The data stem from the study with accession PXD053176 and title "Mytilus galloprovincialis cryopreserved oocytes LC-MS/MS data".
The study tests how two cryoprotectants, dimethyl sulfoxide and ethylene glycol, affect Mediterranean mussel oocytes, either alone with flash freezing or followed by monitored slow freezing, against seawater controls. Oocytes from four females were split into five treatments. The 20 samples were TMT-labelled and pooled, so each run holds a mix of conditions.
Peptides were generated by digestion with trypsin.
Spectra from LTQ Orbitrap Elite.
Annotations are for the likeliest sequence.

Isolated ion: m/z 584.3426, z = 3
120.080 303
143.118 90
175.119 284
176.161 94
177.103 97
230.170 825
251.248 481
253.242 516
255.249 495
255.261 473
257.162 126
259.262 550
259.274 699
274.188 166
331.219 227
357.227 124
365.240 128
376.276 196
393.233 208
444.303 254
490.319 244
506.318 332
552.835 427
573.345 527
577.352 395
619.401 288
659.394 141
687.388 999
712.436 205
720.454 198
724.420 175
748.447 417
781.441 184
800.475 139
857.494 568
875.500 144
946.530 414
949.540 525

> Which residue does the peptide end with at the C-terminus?
K = lysine.

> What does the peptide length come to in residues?
12 amino acid residues.

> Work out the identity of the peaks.
687.388 b_4; 230.170 intact tag; 857.494 b_6; 573.345 b_3; 577.352 y_3; 120.080 imm(F); 444.303 b_2; 490.319 y_2; 331.219 b_1; 376.276 y_1; 781.441 y_5; 724.420 y_4; 659.394 a_4; 800.475 b_5

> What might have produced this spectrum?
(+229.16)-TIENIGIGFSNK(+229.16)
Chance of being right: 99%
Other contenders: none close